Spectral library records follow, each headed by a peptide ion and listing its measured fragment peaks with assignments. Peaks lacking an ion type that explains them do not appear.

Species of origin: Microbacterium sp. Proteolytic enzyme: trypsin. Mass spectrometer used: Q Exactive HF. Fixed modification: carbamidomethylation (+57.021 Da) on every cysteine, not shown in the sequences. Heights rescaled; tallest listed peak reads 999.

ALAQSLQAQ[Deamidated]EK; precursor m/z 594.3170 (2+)
84.0447	46	imm. E-18
84.0814	135	imm. K-17
86.0969	730	imm. L/I
101.0716	157	imm. Q
129.1026	279	y1-18
130.0866	83	y1-17
147.1128	66	y1
157.1335	999	a2
185.1286	764	b2
200.1035	209	int. AQ
256.1653	70	b3
387.1874	51	y3-18
405.1957	58	y3
476.2350	143	y4
604.2905	76	y5
717.3797	71	y6
804.4135	409	y7
915.4344	64	y8-17
932.4740	73	y8
1003.5097	294	y9
Confidence: probable

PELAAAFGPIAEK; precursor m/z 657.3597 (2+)
120.0815	65	imm. F
129.1028	66	y1-18
130.0872	44	y1-17
147.1126	50	y1
199.1083	551	a2
215.1388	51	int. EL-28
227.1030	999	b2
243.1340	41	int. EL
258.1476	46	y2-18
339.2025	51	int. GPIA
340.1870	327	b3
347.1919	141	y3
411.2252	144	b4
557.3231	144	y5
614.3491	251	y6
761.4162	156	y7
814.4449	86	y8-18
832.4533	149	y8
903.4869	244	y9
974.5287	230	y10
1087.6133	230	y11
1216.6416	52	y12
Confidence: confident